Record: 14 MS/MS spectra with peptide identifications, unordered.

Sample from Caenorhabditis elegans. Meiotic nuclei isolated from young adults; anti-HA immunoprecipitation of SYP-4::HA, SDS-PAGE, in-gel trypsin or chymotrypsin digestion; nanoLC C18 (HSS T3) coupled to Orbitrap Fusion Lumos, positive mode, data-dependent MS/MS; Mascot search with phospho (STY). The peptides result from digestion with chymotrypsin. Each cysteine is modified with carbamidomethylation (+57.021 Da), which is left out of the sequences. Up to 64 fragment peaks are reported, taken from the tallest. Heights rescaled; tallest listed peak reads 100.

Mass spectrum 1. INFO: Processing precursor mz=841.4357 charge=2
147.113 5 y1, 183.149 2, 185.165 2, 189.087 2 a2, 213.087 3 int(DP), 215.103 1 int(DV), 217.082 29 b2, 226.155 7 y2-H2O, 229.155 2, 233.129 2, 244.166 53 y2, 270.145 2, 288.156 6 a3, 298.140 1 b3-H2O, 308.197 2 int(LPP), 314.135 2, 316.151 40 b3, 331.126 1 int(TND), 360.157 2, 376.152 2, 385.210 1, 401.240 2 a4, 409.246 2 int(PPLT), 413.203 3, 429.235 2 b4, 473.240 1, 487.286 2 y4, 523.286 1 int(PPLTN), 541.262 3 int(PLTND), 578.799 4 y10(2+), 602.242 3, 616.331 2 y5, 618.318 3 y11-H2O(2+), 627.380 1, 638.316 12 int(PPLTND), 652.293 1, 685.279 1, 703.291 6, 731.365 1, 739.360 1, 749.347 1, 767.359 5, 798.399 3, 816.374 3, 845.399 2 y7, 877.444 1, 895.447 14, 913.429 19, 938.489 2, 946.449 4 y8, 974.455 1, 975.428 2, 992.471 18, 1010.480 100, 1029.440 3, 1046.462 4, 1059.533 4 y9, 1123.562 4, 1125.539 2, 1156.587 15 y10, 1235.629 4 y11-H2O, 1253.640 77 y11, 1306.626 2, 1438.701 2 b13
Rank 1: TDVLPPLTNDEKDPK (confidence 0.99)
Theoretical neutral mass: 1680.8570 Da | Precursor mass error: -0.1 ppm | Bond coverage: 11 of 14 | Precursor neutral mass: 1680.857 Da | Order not shown by the fragments: T1-D2, N9-D10, K12-D13

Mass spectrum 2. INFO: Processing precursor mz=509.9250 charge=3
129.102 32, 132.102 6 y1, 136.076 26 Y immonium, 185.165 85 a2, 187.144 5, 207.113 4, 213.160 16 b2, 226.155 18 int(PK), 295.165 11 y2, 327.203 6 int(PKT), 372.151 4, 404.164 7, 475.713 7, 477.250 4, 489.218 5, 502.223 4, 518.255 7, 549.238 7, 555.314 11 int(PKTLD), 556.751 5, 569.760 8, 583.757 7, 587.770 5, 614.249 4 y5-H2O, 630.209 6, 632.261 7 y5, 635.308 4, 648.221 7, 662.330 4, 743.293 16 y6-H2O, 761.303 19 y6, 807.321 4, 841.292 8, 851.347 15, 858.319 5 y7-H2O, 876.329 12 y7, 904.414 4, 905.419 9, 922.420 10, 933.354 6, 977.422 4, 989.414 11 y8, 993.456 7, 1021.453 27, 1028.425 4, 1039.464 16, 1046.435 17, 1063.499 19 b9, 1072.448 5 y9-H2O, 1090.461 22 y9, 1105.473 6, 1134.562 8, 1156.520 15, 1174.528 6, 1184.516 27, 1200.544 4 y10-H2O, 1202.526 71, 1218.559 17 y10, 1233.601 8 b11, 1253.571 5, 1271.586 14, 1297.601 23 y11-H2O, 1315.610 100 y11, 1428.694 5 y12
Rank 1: VLPKTLDEEVAYL + a calcium ion in place of two protons (+37.947 Da) (site open) (confidence 0.90)
Precursor neutral mass: 1526.753 Da

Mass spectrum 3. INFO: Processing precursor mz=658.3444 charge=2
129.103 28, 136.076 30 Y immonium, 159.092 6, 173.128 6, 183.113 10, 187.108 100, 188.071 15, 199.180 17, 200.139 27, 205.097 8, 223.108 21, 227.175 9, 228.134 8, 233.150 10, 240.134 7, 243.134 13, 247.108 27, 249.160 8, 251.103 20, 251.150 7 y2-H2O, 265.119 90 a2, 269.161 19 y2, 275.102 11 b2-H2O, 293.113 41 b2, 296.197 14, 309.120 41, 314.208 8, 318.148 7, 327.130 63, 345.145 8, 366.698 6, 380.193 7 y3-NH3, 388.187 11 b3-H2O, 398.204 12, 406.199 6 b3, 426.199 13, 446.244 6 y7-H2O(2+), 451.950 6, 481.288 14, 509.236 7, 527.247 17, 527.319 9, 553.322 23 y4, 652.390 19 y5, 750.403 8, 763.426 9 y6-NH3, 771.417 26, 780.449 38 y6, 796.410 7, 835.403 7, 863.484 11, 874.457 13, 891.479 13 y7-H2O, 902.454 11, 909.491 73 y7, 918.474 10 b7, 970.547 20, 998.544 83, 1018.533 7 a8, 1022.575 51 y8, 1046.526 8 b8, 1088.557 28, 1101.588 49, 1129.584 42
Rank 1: EYLEQVRQHL isolated at M+1 (confidence 0.99)
Theoretical neutral mass: 1313.6728 Da | Bond coverage: 7 of 9 | Precursor neutral mass: 1314.674 Da (M+1 peak) | Order not shown by the fragments: E1-Y2, H9-L10

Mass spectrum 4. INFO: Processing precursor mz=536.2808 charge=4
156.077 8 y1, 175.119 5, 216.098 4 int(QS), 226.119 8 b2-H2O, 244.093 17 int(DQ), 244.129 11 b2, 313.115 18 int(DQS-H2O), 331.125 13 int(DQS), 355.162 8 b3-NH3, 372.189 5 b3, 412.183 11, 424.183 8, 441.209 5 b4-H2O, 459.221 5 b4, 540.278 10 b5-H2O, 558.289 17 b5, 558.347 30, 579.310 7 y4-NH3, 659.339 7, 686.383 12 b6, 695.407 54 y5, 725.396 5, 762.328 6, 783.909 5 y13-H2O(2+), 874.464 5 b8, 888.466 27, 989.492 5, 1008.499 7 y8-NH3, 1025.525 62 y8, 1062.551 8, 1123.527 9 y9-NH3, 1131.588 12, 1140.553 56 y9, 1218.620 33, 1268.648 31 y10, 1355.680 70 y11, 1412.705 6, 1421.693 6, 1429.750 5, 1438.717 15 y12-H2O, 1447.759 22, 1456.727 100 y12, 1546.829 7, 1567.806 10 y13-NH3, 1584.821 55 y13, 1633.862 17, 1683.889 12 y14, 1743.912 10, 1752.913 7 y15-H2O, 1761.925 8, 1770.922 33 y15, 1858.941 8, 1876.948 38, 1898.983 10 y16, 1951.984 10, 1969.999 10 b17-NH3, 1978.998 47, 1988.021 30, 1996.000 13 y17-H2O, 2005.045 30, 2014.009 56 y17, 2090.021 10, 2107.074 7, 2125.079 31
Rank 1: KDQSVKTSKDSQDVQRRH (confidence 0.99)
Theoretical neutral mass: 2141.0937 Da | Precursor mass error: +0.2 ppm | Bond coverage: 12 of 17 | Precursor neutral mass: 2141.094 Da | Order not shown by the fragments: S11-D13, V14-R17

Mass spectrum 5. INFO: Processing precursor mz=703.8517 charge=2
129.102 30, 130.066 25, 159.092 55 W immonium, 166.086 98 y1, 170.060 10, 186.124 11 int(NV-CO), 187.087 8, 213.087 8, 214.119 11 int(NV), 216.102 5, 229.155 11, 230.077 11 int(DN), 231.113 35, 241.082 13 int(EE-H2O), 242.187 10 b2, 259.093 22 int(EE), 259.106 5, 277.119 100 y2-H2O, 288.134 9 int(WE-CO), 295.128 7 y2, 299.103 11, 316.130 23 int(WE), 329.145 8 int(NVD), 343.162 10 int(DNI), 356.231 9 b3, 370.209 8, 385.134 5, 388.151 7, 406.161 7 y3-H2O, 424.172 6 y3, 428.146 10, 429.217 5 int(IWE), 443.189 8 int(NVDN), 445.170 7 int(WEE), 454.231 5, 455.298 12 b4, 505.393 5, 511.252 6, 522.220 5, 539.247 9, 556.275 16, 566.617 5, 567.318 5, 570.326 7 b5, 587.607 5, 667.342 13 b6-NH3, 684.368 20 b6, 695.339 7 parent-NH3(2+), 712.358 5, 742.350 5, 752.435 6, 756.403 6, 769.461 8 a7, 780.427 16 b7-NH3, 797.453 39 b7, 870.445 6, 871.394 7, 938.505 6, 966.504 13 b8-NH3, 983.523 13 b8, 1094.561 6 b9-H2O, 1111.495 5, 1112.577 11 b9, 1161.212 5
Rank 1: LKNVDNIWEEF (confidence 0.99)
Theoretical neutral mass: 1405.6878 Da | Precursor mass error: +0.8 ppm | Bond coverage: 9 of 10 | Precursor neutral mass: 1405.689 Da | Order not shown by the fragments: L1-K2

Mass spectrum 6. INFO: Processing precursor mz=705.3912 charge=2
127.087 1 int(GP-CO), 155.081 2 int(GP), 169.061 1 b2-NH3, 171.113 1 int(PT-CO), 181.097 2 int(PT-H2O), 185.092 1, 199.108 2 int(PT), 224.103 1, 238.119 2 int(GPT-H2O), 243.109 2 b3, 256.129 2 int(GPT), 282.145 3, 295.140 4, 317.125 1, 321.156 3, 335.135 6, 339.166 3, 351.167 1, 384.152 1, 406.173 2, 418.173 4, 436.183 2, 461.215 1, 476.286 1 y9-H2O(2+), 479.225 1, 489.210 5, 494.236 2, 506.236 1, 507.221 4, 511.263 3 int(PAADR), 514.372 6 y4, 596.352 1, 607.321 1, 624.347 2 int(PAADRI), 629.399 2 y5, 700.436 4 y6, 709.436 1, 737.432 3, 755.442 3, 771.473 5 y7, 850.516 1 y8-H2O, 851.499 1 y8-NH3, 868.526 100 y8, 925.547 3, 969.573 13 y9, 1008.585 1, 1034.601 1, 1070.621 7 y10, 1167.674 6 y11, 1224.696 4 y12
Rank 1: ANGPTTPAADRILL (confidence 0.99)
Theoretical neutral mass: 1408.7674 Da | Precursor mass error: +0.3 ppm | Bond coverage: 9 of 13 | Precursor neutral mass: 1408.768 Da | Order not shown by the fragments: A1-N2, R11-L14

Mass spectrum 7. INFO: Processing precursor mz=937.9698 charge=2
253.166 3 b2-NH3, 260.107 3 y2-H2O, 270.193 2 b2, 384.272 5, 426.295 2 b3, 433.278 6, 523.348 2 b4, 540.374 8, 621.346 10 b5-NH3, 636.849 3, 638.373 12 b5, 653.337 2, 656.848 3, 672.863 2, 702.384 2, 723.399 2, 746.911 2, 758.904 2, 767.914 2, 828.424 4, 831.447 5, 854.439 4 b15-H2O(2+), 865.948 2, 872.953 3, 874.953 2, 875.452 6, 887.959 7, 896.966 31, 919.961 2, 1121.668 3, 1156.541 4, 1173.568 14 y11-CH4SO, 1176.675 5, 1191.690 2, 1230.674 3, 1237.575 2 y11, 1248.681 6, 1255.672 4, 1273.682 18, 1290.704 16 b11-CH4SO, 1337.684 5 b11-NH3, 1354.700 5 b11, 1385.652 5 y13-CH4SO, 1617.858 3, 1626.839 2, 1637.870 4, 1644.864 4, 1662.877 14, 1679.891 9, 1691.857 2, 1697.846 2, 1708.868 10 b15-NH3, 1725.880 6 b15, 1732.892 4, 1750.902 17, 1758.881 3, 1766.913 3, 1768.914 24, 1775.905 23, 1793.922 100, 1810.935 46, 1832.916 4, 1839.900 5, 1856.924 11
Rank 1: RLRPDRVAM(ox)QDATAQM (confidence 0.90)
Theoretical neutral mass: 1873.9251 Da | Precursor mass error: -0.0 ppm | Bond coverage: 6 of 15 | Precursor neutral mass: 1873.925 Da | Order not shown by the fragments: R1-L2, R6-D11, A12-Q15

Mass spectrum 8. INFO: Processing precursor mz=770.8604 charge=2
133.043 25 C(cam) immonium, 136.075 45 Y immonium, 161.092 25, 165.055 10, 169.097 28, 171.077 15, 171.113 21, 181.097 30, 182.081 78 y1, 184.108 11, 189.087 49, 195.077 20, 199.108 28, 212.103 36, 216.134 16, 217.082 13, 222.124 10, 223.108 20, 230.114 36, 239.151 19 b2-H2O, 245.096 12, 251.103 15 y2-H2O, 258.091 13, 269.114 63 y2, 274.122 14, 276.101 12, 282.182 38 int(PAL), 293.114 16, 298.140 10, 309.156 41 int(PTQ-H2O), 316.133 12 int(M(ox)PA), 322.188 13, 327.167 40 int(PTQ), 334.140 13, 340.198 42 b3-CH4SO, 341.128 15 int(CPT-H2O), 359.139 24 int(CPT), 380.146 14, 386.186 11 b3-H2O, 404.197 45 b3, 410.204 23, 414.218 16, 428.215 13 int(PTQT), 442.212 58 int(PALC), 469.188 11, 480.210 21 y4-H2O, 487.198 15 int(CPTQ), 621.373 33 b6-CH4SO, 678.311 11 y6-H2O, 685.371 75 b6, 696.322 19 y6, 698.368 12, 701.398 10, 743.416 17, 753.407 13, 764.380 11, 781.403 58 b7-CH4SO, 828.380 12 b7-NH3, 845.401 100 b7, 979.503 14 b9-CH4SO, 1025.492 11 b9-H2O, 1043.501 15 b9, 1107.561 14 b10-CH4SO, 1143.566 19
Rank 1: KQM(ox)PALCPTQTSY (confidence 0.99)
Theoretical neutral mass: 1539.7062 Da | Precursor mass error: +0.1 ppm | Bond coverage: 6 of 12 | Precursor neutral mass: 1539.706 Da | Order not shown by the fragments: K1-M3, P4-L6, P8-T9, Q10-T11

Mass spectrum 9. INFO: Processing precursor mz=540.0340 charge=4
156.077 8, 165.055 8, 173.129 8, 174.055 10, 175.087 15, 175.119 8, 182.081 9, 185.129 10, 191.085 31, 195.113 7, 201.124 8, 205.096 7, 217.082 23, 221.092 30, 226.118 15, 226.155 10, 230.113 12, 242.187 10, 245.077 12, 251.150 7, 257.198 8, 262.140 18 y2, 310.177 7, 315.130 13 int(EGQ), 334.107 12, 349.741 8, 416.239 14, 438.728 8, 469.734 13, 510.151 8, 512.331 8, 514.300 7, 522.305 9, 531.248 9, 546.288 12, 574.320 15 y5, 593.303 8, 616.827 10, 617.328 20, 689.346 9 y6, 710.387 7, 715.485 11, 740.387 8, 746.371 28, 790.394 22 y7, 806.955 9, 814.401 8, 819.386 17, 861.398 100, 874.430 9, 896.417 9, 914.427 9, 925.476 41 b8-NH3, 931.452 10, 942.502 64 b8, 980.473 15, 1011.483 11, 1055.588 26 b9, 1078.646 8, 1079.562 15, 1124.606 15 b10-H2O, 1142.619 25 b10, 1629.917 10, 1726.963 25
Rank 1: KTIREEGQISPQTDAQLKD (confidence 0.90)
Theoretical neutral mass: 2156.1073 Da | Precursor mass error: -0.2 ppm | Bond coverage: 7 of 18 | Precursor neutral mass: 2156.107 Da | Order not shown by the fragments: K1-Q8, P11-Q12, A15-L17, K18-D19

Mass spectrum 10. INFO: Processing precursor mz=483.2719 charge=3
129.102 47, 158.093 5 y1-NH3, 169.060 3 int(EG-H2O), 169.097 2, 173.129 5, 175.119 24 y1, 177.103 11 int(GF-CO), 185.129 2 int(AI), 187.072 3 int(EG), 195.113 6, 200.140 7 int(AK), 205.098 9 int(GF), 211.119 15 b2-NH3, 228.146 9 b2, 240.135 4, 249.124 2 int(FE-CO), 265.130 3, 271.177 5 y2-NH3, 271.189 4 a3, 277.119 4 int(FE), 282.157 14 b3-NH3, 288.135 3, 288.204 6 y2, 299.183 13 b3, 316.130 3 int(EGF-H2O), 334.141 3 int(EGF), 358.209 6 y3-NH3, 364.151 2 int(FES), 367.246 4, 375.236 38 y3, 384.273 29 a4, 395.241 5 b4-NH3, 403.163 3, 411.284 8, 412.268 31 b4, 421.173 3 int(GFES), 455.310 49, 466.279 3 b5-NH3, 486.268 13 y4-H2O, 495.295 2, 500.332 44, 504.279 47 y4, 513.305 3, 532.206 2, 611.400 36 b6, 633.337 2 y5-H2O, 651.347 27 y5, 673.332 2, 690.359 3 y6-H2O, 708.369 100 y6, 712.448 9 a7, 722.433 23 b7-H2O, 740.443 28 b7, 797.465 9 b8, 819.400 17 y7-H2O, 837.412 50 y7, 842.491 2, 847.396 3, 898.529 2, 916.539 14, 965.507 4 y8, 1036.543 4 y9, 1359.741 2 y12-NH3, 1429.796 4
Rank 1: ARAIAKEGFESIR (confidence 0.99)
Theoretical neutral mass: 1446.7943 Da | Precursor mass error: -0.3 ppm | Bond coverage: 11 of 12 | Precursor neutral mass: 1446.794 Da | Order not shown by the fragments: A1-R2

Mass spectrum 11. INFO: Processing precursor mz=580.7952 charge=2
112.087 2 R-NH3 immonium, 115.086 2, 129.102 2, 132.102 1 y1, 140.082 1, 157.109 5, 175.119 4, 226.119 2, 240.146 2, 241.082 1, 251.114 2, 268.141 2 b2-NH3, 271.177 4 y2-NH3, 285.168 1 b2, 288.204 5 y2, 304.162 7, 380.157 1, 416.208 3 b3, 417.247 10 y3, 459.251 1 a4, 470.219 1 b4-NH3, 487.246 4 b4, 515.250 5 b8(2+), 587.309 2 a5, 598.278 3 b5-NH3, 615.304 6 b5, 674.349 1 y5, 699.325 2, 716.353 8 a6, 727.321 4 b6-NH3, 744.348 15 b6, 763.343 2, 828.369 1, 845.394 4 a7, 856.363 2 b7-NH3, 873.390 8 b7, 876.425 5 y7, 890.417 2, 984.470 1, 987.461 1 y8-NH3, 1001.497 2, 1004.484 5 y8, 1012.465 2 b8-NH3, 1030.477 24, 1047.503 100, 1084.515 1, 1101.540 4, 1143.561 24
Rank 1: RQMAQEERL (confidence 0.99)
Theoretical neutral mass: 1159.5768 Da | Precursor mass error: -0.8 ppm | Bond coverage: 8 of 8 | Precursor neutral mass: 1159.576 Da | Order not shown by the fragments: none

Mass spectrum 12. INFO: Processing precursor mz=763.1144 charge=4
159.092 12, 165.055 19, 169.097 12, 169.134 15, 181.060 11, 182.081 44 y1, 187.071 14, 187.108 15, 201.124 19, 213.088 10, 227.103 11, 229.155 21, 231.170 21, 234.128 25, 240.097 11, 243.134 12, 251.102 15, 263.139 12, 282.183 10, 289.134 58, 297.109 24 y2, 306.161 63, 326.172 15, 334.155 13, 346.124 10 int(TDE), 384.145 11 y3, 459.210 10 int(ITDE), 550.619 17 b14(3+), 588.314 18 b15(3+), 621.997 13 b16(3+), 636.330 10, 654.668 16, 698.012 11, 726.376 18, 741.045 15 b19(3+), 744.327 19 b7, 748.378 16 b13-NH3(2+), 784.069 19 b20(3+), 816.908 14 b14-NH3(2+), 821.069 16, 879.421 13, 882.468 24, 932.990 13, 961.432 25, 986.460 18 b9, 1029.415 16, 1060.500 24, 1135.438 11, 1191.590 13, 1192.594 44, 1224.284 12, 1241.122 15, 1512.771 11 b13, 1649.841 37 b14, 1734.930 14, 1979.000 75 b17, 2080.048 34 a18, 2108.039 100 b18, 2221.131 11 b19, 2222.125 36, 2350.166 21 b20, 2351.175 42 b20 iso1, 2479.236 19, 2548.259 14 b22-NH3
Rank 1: GRGDQTEIEKRIEHITDEIEQSTSDY (confidence 0.99)
Theoretical neutral mass: 3048.4272 Da | Precursor mass error: +0.4 ppm | Bond coverage: 13 of 25 | Precursor neutral mass: 3048.428 Da | Order not shown by the fragments: G1-E7, I8-E9, K10-E13, Q21-T23

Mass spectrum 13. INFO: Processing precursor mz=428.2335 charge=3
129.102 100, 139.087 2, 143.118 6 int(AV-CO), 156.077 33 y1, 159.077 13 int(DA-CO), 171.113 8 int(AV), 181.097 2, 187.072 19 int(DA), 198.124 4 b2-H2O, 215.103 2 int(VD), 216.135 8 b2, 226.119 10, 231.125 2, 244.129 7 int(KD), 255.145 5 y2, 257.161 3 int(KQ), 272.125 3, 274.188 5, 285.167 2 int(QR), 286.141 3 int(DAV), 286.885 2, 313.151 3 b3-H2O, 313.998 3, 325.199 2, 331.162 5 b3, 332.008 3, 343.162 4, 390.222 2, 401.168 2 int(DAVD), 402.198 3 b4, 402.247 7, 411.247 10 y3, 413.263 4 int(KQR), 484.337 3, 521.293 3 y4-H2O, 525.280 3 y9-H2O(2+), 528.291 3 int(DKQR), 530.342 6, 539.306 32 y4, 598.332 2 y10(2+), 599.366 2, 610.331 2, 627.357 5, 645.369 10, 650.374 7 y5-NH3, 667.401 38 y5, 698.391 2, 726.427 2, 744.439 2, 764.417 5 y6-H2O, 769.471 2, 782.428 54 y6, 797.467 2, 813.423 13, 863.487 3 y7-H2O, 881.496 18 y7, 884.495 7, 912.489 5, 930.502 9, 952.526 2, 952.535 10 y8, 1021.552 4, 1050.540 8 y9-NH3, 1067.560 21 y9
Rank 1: SKDAVDKQRVH (confidence 0.99)
Theoretical neutral mass: 1281.6789 Da | Precursor mass error: -0.2 ppm | Bond coverage: 10 of 10 | Precursor neutral mass: 1281.679 Da | Order not shown by the fragments: none

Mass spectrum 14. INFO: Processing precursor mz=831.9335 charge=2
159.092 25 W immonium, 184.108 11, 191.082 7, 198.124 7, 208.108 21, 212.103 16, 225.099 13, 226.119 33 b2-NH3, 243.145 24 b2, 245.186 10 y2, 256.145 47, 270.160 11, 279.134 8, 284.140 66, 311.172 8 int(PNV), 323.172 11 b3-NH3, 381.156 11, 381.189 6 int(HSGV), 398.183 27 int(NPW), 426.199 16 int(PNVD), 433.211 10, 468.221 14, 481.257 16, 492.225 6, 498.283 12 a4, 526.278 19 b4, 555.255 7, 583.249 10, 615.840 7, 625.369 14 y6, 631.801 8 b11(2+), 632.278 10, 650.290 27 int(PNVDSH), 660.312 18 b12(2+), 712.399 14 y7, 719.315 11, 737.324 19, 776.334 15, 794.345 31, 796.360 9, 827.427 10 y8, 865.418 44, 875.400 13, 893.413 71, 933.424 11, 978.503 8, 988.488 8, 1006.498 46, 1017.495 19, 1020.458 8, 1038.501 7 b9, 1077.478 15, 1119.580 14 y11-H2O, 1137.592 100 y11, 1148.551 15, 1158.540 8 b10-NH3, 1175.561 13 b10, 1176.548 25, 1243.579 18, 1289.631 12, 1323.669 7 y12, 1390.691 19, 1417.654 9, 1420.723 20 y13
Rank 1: KNPWPNVDSHSGVLL (confidence 0.99)
Theoretical neutral mass: 1661.8526 Da | Precursor mass error: -0.1 ppm | Bond coverage: 10 of 14 | Precursor neutral mass: 1661.852 Da | Order not shown by the fragments: K1-N2, P5-V7